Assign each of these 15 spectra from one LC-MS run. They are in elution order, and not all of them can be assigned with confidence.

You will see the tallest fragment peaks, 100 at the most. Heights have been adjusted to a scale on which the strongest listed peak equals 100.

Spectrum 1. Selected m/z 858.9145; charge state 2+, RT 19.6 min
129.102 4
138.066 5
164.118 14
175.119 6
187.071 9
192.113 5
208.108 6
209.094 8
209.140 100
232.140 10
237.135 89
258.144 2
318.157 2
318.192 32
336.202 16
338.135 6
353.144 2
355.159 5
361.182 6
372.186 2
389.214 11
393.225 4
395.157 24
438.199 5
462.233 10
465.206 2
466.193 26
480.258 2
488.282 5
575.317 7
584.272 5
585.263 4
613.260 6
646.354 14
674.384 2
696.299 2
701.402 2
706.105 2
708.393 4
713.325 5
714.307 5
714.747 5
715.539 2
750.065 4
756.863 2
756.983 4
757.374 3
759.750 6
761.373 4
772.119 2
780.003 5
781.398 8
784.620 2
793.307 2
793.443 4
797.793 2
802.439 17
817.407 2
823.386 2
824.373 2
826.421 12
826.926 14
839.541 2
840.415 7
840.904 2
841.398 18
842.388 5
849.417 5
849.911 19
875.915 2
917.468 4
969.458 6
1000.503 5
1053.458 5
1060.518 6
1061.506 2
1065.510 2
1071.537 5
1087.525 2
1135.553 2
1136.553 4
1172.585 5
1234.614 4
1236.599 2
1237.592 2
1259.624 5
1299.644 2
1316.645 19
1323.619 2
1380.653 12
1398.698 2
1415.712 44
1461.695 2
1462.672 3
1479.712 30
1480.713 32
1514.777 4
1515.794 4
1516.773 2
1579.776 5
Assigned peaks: 175.12: y1+, 187.07: internal-EG, 209.14: a2+, 232.14: y2+, 237.14: b2+, 318.19: b3-H2O+, 336.20: b3+, 361.18: y3+, 393.23: b4+, 462.23: y4+, 480.26: b5+, 575.32: y5+, 674.38: y6+, 802.44: y7+, 826.42: prec-CH4SO++, 826.93: prec-CH4SO++ isotope, 849.42: prec-H2O++, 849.91: prec-NH3++, 917.47: y8+, 1000.50: y9-CH4SO+, 1071.54: y10-CH4SO+, 1135.55: y10+, 1136.55: y10+ isotope, 1172.59: y11-CH4SO+, 1236.60: y11+, 1237.59: b12-NH3+, 1259.62: y12-CH4SO+, 1316.65: y13-CH4SO+, 1323.62: y12+, 1380.65: y13+, 1415.71: y14-CH4SO+, 1461.70: y14-H2O+, 1462.67: y14-NH3+, 1479.71: y14+, 1480.71: y14+ isotope, 1514.78: y15-CH4SO+, 1515.79: y15-CH4SO+ isotope
Ranked matches:
- HVVGSTAM[+15.9949]DQVLTEGR at M+1 - 0.90
Order not shown by the fragments: H1-V2, A7-M8

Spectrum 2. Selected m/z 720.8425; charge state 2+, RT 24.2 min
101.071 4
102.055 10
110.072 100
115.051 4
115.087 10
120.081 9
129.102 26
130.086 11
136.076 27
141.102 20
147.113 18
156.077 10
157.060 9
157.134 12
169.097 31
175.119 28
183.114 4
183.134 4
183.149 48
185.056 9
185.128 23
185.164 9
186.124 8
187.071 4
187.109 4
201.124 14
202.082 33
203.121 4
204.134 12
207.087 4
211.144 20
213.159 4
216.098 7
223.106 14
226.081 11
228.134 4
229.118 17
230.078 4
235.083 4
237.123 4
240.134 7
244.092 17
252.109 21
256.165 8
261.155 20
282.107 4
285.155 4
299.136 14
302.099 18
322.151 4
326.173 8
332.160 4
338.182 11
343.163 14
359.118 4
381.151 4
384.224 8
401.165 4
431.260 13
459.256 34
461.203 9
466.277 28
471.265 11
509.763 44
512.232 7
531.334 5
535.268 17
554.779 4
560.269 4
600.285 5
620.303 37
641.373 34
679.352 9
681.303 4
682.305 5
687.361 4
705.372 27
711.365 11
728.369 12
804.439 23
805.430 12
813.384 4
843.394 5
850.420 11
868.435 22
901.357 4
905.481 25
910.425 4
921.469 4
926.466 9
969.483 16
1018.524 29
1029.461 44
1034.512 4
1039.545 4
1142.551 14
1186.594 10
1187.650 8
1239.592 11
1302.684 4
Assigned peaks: 102.06: E immonium, 136.08: Y immonium, 175.12: y1+, 201.12: a2+, 229.12: b2+, 322.15: y2+, 343.16: b3+, 471.27: y4-CH4SO+, 535.27: y4+, 641.37: y6-CH4SO+, 705.37: y6+, 804.44: y7-CH4SO+, 868.44: y7+, 905.48: y8-CH4SO+, 969.48: y8+
Ranked matches:
- LDNETYGINVM[+15.9949]R - 0.90
Order not shown by the fragments: L1-D2, G7-I8, N9-V10
Probable second peptide in the scan: SNPLGEDFDYRK [z=2] - 147.11: y1+, 202.08: b2+, 299.14: b3+, 466.28: y3+, 728.37: y5+, 1029.46: y8+, 1142.55: y9+

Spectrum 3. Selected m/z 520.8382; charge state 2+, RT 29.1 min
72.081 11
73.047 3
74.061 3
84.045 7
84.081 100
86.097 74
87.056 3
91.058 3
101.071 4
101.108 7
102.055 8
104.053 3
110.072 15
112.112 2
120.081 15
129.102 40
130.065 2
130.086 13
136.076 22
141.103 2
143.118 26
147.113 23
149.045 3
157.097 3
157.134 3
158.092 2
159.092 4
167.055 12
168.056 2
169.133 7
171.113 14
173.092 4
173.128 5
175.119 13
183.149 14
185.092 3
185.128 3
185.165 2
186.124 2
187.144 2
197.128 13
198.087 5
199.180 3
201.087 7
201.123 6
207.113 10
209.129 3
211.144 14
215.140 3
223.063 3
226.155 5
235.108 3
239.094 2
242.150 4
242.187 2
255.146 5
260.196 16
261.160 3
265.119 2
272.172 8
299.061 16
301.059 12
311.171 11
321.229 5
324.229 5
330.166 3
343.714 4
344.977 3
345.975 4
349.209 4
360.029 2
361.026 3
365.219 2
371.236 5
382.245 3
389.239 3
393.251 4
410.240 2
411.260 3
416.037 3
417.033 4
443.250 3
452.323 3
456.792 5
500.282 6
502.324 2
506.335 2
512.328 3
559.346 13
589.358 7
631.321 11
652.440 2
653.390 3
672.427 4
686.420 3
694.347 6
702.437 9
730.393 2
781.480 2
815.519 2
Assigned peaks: 84.05: E-H2O immonium, 84.08: K-NH3 immonium, 86.10: L/I immonium, 101.11: a1+, 102.06: E immonium, 129.10: y1-H2O+, 130.09: y1-NH3+, 147.11: y1+, 209.13: b2-NH3+, 226.16: b2+, 242.19: y2-H2O+, 260.20: y2+, 321.23: b3-H2O+, 324.23: internal-PLL, 330.17: internal-SIE, 389.24: y3+, 411.26: internal-PLLS, 443.25: internal-LSIE, 452.32: b4+, 456.79: y8++, 502.32: y4+, 512.33: prec-NH3++, 589.36: y5+, 652.44: b6+, 653.39: internal-PLLSIE, 702.44: y6+, 781.48: b7+, 815.52: y7+
Ranked matches:
- KPLLSIELK - 0.99
Termini: one end was not made by the enzyme
Order not shown by the fragments: none

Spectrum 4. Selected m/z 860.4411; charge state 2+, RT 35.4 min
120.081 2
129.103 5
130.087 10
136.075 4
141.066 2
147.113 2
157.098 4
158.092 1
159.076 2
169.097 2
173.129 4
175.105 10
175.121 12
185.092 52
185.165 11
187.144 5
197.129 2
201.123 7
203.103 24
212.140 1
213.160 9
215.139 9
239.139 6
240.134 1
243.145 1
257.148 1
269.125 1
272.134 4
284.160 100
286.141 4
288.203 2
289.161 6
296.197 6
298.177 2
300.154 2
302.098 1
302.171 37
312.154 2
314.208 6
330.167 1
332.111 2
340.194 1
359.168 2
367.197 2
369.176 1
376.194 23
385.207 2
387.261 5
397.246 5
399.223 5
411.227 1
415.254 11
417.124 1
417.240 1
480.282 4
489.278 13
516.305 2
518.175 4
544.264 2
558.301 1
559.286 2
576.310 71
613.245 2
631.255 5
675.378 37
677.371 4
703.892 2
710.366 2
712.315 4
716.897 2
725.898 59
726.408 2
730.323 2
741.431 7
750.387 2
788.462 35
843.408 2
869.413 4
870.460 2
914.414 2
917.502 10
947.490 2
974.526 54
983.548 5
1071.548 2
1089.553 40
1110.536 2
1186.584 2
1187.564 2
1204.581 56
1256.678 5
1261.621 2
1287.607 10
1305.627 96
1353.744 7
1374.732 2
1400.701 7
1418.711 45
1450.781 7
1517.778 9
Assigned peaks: no assignments
Ranked matches: none found

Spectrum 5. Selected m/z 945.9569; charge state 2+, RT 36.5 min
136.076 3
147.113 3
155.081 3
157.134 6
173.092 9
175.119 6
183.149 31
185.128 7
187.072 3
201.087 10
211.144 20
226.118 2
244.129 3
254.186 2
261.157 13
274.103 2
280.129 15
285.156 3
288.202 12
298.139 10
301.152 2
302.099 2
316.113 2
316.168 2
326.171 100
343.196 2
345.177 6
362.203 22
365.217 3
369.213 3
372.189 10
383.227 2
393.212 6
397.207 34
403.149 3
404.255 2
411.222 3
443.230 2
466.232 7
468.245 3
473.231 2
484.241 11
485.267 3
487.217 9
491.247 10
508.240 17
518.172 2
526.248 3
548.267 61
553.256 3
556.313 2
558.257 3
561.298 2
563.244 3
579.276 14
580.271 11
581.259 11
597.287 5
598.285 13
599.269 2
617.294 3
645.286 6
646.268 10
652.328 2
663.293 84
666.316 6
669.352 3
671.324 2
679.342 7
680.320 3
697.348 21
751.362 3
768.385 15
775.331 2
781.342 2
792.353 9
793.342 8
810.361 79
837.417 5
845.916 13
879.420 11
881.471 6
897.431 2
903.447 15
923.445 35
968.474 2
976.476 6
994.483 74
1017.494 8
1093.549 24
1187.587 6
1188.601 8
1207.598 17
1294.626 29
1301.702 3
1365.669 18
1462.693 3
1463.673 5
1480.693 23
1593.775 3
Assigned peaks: 147.11: y1+, 157.13: internal-AI-CO, 173.09: a2+, 183.15: internal-PL-CO, 185.13: internal-AI, 187.07: internal-DA, 201.09: b2+, 211.14: internal-PL, 244.13: y2-NH3+, 261.16: y2+, 274.10: internal-DAS, 280.13: b3-H2O+, 285.16: internal-NVA, 298.14: b3+, 301.15: internal-SNV, 302.10: internal-N[+0.9840]GE, 326.17: internal-PLD, 345.18: y3-NH3+, 362.20: y3+, 372.19: internal-ASNV, 383.23: a4+, 393.21: b4-H2O+, 397.21: internal-APLD, 411.22: b4+, 473.23: y4-H2O+, 484.24: internal-PLDAS, 491.25: y4+, 508.24: b5-H2O+, 526.25: b5+, 548.27: y5+, 579.28: b6-H2O+, 597.29: b6+, 598.29: internal-PLDASN, 645.29: y6-H2O+, 646.27: y6-NH3+, 663.29: y6+, 666.32: b7-H2O+, 781.34: b8-NH3+, 792.35: y7-H2O+, 793.34: y7-NH3+, 810.36: y7+, 845.92: y16++, 879.42: b9-H2O+, 897.43: b9+, 923.45: y8+, 968.47: b10+, 976.48: y9-H2O+, 994.48: y9+, 1093.55: y10+, 1207.60: y11+, 1294.63: y12+, 1365.67: y13+, 1462.69: y14-H2O+, 1463.67: y14-NH3+, 1480.69: y14+, 1593.78: y15+
Ranked matches:
- EAPLDASNVAIFN[+0.9840]GETNK - 0.99
Order not shown by the fragments: E1-A2

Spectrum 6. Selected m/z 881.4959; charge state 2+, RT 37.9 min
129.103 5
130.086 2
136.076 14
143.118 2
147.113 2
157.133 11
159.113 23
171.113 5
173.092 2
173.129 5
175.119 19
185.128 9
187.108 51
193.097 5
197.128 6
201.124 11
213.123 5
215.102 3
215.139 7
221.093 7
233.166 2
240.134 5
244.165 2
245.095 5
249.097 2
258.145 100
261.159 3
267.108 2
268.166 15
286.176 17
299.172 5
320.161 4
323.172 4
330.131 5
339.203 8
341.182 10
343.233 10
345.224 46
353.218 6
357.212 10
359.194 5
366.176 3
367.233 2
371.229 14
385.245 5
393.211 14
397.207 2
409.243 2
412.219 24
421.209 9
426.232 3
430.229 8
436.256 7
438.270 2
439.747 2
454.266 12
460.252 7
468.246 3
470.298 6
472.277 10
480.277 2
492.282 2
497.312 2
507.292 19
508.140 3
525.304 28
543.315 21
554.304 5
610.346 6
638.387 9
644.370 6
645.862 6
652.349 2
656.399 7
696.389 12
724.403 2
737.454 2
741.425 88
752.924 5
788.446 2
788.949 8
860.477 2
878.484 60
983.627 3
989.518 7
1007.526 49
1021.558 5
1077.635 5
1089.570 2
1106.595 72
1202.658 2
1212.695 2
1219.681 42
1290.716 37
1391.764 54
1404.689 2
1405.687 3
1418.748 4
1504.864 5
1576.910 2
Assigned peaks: no assignments
Ranked matches: unknown

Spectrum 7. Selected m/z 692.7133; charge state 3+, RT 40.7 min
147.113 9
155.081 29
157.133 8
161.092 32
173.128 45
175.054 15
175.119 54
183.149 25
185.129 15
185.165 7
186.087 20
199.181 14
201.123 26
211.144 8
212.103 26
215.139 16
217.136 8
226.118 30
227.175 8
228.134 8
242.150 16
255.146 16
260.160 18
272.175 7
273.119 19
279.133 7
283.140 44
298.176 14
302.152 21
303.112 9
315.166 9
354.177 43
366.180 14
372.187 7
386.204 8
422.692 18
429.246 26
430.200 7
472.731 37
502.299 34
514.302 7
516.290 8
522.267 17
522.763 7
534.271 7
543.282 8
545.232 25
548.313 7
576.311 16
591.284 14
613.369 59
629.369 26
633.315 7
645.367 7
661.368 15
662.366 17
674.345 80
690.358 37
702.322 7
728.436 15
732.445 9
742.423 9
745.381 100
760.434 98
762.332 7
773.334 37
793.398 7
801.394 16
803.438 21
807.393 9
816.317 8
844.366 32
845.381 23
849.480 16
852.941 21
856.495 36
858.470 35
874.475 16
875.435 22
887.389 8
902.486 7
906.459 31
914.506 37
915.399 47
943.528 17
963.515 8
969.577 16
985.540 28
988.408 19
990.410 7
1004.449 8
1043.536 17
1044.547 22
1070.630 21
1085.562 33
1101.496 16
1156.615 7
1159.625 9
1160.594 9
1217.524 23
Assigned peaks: 161.09: y2+, 429.25: b8++, 514.30: b5+, 613.37: b6+, 742.42: b7-H2O+, 760.43: b7+, 849.48: y8+, 914.51: b9+, 963.52: y10+, 985.54: b10+
Ranked matches:
- KLNSAVFPGAQGGPLEHVIAA - 0.90
Termini: one end was not made by the enzyme
Order not shown by the fragments: K1-A5, P14-I19

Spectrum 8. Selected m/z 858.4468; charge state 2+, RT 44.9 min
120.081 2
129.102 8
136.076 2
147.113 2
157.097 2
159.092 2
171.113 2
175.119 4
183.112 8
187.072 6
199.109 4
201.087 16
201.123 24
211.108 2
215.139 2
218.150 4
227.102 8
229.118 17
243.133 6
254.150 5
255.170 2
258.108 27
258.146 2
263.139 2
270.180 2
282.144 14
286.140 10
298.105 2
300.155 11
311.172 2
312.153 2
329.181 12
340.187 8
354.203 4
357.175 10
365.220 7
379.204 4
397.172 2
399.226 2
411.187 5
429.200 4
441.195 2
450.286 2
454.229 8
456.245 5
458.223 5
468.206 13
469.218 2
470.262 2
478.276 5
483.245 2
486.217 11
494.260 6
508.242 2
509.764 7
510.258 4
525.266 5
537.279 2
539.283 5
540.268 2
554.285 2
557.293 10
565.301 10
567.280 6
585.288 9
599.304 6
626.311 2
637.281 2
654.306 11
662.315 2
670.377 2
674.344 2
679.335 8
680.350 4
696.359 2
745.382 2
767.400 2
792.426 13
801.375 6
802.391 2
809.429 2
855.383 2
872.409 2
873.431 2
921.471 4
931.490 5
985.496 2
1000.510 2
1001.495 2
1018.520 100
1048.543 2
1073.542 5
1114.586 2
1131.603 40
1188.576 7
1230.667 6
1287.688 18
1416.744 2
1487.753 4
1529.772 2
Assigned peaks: 120.08: F immonium, 129.10: y1-H2O+, 147.11: y1+, 157.10: internal-GV, 171.11: internal-VA, 187.07: internal-EG, 201.09: internal-AE, 201.12: a2+, 211.11: b2-H2O+, 215.14: internal-E[+14.0157]V-CO, 218.15: y2+, 229.12: b2+, 243.13: internal-E[+14.0157]V, 258.11: internal-AEG, 270.18: internal-GVL, 282.14: b3-H2O+, 286.14: internal-EGV, 300.16: b3+, 340.19: internal-PE[+14.0157]V, 354.20: internal-LPE[+14.0157], 357.18: internal-E[+14.0157]VN, 365.22: y3+, 399.23: internal-EGVL, 411.19: b4-H2O+, 429.20: b4+, 454.23: internal-PE[+14.0157]VN, 458.22: a5+, 468.21: b5-H2O+, 486.22: b5+, 494.26: y4+, 509.76: y9++, 525.27: internal-PE[+14.0157]VNA, 557.29: y10-H2O++, 565.30: y5+, 567.28: b6-H2O+, 585.29: b6+, 654.31: internal-PE[+14.0157]VNAE, 662.32: y6-NH3+, 679.34: y6+, 680.35: b7-H2O+, 921.47: y8+, 1000.51: y9-H2O+, 1001.50: y9-NH3+, 1018.52: y9+, 1114.59: y10-NH3+, 1131.60: y10+, 1230.67: y11+, 1287.69: y12+, 1416.74: y13+, 1487.75: y14+
Ranked matches:
- EVAEGVLPE[+14.0157]VNAEFAK - 0.50

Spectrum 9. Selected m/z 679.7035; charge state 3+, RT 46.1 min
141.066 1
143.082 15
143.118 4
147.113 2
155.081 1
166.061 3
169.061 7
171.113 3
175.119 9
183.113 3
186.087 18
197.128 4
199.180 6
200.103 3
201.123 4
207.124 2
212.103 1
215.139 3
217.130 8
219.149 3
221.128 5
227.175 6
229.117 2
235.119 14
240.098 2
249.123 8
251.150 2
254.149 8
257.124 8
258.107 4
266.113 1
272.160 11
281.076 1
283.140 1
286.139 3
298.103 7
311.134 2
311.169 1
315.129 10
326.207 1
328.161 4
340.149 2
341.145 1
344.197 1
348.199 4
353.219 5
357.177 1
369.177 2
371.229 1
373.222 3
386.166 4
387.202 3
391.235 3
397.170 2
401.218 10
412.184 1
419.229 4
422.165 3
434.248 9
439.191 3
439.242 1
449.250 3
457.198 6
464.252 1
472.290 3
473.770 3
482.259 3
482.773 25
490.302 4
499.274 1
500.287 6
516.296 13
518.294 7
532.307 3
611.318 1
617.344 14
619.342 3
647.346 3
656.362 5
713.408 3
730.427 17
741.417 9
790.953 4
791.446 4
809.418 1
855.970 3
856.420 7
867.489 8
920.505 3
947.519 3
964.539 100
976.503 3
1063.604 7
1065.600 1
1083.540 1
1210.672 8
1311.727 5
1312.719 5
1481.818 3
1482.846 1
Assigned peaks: no assignments
Ranked matches: unidentified

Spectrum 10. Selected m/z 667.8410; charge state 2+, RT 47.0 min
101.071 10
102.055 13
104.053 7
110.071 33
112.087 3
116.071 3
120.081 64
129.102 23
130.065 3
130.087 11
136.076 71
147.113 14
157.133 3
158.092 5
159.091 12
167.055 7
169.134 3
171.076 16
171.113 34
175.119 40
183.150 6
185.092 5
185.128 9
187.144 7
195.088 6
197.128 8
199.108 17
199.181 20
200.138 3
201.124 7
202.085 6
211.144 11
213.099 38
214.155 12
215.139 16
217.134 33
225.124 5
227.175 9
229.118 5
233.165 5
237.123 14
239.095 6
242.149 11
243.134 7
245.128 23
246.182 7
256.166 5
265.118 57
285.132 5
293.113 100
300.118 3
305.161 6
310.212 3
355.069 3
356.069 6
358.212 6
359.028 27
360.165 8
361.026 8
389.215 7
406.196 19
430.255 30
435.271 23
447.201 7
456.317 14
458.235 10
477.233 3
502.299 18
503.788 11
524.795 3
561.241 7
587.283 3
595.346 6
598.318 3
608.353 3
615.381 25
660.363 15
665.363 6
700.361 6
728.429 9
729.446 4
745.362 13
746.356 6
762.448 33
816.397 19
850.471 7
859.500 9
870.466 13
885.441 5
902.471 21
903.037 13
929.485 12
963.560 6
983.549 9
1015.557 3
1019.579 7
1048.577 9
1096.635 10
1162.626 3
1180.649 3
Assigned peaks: 102.06: E immonium, 110.07: H immonium, 120.08: F immonium, 136.08: Y immonium, 195.09: y2-H2O+, 213.10: y2+, 256.17: internal-IAA, 265.12: a2+, 293.11: b2+, 360.17: y3+, 406.20: b3+, 447.20: y4+, 561.24: y5+, 745.36: y7+, 816.40: y8+, 870.47: b8-H2O+, 929.49: y9+
Ranked matches:
- YEIIAALNSFHG - 0.99
Termini: one end was not made by the enzyme
Order not shown by the fragments: Y1-E2, A6-L7, H11-G12

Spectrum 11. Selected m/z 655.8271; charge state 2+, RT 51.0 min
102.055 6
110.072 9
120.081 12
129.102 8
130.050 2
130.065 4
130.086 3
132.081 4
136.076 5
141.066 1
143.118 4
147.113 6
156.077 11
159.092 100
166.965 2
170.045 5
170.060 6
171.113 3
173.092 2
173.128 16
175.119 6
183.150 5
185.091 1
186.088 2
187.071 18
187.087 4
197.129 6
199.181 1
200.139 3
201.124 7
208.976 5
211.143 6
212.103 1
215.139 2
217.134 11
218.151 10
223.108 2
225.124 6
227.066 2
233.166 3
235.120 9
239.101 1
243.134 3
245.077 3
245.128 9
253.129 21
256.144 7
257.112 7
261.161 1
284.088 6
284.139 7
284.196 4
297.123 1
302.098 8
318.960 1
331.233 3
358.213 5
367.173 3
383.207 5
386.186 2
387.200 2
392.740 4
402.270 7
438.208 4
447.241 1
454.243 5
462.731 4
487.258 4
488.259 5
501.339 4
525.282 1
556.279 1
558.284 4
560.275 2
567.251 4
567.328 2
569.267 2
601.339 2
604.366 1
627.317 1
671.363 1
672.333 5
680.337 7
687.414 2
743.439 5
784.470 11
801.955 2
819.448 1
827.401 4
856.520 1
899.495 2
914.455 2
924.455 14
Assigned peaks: 102.06: E immonium, 110.07: H immonium, 120.08: F immonium, 156.08: y1+, 159.09: W immonium, 173.13: a2+, 186.09: internal-AN, 201.12: b2+, 212.10: internal-NP, 215.14: internal-LE-CO, 217.13: internal-PF-CO, 225.12: internal-LE-H2O, 233.17: internal-FL-CO, 235.12: y2-H2O+, 243.13: internal-LE, 245.13: internal-PF, 253.13: y2+, 256.14: internal-WP-CO, 261.16: internal-FL, 284.14: internal-WP, 358.21: internal-PFL, 367.17: y3+, 387.20: b3+, 438.21: y4+, 462.73: y8++, 567.25: y5+, 672.33: internal-PFLEAN, 680.34: y6+, 827.40: y7+, 924.46: y8+
Ranked matches:
- SLWPFLEANPH - 0.99
Termini: one end was not made by the enzyme
Order not shown by the fragments: S1-L2

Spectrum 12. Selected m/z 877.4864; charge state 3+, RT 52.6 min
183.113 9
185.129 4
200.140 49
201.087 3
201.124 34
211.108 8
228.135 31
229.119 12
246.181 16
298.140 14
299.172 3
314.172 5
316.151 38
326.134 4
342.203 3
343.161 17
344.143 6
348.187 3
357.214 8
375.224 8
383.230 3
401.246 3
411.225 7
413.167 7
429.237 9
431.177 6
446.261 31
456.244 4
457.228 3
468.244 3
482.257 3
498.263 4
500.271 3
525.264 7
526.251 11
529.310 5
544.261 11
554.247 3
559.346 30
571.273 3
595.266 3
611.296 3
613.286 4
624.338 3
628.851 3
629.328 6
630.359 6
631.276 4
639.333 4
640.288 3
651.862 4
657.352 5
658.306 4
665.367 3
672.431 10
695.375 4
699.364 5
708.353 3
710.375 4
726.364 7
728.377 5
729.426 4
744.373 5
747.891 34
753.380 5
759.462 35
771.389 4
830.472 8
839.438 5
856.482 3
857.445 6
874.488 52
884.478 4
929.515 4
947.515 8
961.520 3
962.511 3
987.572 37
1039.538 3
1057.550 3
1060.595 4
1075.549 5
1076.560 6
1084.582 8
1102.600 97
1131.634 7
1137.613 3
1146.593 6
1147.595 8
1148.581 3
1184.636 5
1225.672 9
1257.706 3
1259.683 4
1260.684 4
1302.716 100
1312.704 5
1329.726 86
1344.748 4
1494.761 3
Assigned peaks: 529.31: y4+, 628.85: b11++, 630.36: y5+, 729.43: y6+, 830.47: y7+, 929.52: b8+, 961.52: y8+, 1057.55: y9-H2O+, 1075.55: y9+, 1076.56: y9+ isotope, 1146.59: y10+, 1147.60: y10+ isotope, 1259.68: y11+, 1260.68: y11+ isotope
Ranked matches:
- IPFLQSDKVDLILANMTVTPERK at M+2 - 0.90
Order not shown by the fragments: I1-K8, V9-L11, P20-K23

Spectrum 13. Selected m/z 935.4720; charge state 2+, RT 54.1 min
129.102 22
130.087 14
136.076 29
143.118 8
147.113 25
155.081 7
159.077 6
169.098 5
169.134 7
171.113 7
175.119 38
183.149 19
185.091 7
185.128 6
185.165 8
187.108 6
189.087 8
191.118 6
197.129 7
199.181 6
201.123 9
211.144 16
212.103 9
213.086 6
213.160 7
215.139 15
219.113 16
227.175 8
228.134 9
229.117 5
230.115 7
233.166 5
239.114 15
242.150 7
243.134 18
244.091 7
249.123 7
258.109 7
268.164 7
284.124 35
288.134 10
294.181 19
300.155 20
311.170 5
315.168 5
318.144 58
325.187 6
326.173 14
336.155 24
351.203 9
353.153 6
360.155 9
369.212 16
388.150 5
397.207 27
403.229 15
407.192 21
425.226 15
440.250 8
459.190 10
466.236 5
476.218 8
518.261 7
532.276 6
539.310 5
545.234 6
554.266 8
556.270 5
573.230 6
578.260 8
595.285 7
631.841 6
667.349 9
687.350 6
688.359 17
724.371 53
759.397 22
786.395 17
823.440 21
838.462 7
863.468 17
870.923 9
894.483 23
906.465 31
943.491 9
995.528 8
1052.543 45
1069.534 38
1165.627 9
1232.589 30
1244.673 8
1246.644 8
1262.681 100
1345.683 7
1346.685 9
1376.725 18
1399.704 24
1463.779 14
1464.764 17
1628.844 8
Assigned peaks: 129.10: y1-H2O+, 130.09: y1-NH3+, 147.11: y1+, 189.09: b2+, 212.10: internal-GTA-H2O, 228.13: internal-AVG, 230.12: internal-GTA, 268.16: internal-PLG, 294.18: y2+, 300.16: internal-GLE, 318.14: b3-H2O+, 325.19: internal-NPL, 336.16: b3+, 369.21: internal-PLGT, 407.19: b4+, 425.23: y3+, 440.25: internal-PLGTA, 476.22: b5-H2O+, 518.26: y10-NH3++, 554.27: y4+, 631.84: y12++, 667.35: y5+, 724.37: y6+, 823.44: y7+, 894.48: y8+, 995.53: y9+, 1052.54: y10+, 1165.63: y11+, 1244.67: y12-H2O+, 1262.68: y12+, 1376.73: y13+
Ranked matches:
- STFASNPLGTAVGLEMFK - 0.99
Termini: one end was not made by the enzyme
Order not shown by the fragments: S1-T2

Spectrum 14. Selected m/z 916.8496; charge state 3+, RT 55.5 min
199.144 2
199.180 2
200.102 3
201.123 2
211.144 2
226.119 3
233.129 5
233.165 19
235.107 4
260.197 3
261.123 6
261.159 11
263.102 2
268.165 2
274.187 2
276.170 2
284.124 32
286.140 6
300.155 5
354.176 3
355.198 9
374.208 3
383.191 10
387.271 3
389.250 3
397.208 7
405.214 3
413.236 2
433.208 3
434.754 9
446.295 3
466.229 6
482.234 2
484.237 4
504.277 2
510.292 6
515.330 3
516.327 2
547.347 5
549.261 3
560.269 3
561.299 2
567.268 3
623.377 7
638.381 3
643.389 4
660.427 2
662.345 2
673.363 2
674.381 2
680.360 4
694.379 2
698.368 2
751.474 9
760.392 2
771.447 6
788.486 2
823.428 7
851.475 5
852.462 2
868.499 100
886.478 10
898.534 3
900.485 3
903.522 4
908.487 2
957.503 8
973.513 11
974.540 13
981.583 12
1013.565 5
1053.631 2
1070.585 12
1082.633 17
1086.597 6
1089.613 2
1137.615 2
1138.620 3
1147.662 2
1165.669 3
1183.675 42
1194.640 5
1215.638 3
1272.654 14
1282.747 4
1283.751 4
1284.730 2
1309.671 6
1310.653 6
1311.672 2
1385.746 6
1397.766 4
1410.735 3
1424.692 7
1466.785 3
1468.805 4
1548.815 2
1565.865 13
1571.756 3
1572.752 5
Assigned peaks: no assignments
Ranked matches: unidentified

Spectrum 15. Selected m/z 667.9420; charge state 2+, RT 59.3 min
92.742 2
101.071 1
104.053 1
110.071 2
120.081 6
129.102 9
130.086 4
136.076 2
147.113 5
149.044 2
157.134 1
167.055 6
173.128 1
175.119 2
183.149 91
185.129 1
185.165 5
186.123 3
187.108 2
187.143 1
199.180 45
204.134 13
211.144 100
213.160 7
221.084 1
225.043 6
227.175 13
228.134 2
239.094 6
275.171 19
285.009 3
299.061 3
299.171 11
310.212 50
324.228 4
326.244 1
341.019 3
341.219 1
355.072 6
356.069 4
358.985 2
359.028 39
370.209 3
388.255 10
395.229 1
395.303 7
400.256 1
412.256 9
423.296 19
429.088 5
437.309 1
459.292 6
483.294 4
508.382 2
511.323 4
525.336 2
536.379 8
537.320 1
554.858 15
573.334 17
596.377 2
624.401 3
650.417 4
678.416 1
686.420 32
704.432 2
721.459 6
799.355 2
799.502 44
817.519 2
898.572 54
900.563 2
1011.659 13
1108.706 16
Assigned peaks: 129.10: y1-H2O+, 130.09: y1-NH3+, 147.11: y1+, 157.13: internal-AL-CO, 183.15: internal-IP-CO, 185.13: internal-AL, 185.17: internal-LV-CO, 186.12: y2-H2O+, 187.11: y2-NH3+, 199.18: a2+, 204.13: y2+, 211.14: internal-IP, 213.16: internal-LV, 227.18: b2+, 228.13: internal-LN, 275.17: y3+, 299.17: internal-LNA, 310.21: internal-PLV, 324.23: b3+, 326.24: internal-LVI, 341.22: internal-ILN, 370.21: internal-NALA, 388.26: y4+, 400.26: y8++, 412.26: internal-ILNA, 423.30: internal-IPLV, 437.31: b4+, 459.29: y5+, 508.38: a5+, 536.38: b5+, 554.86: y11++, 573.33: y6+, 686.42: y7+, 799.50: y8+, 898.57: y9+, 1011.66: y10+, 1108.71: y11+
Ranked matches:
- LIPLVILNALAGK - 0.99
Order not shown by the fragments: none

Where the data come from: Enzymatic digestion was performed using trypsin. Which instrument? Q Exactive.